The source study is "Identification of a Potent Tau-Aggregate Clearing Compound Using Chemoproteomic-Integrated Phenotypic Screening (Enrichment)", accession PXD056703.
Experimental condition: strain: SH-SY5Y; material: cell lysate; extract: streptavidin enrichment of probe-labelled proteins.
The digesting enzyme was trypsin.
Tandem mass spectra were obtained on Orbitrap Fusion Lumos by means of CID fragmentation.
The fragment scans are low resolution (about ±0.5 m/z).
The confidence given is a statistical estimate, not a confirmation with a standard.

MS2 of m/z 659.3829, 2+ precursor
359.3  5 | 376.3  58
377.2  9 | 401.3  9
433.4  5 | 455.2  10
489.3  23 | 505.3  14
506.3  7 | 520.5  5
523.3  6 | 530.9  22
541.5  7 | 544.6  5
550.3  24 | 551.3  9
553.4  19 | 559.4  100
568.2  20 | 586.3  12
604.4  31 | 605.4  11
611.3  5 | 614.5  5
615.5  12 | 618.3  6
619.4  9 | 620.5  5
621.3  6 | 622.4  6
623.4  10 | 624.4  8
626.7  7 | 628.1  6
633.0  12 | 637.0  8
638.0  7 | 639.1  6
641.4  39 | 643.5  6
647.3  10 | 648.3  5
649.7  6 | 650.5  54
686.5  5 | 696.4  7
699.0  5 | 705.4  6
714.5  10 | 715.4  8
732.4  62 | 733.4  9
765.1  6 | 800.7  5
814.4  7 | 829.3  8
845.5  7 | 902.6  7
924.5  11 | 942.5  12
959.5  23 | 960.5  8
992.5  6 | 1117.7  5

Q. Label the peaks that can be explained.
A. 376.3 = y(1), 489.3 = y(2), 604.4 = y(3), 732.4 = y(4), 845.5 = y(5), 902.6 = y(6), 959.5 = y(7), 530.9 = y(8)^2+, 1117.7 = y(9), 559.4 = y(9)^2+, 586.3 = b(7), 829.3 = b(9), 942.5 = b(10), 550.3 = y(9)-H2O^2+, 455.2 = b(6)-H2O, 568.2 = b(7)-H2O, 696.4 = b(8)-H2O, 924.5 = b(10)-H2O, 714.5 = b(8) or y(4)-H2O, 650.5 = precursor-H2O^2+, 377.2 = y(1) isotope, 605.4 = y(3) isotope, 733.4 = y(4) isotope, 960.5 = y(7) isotope

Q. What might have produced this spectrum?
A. SIGTGGIQDLK[+229.1629] (confidence 0.99)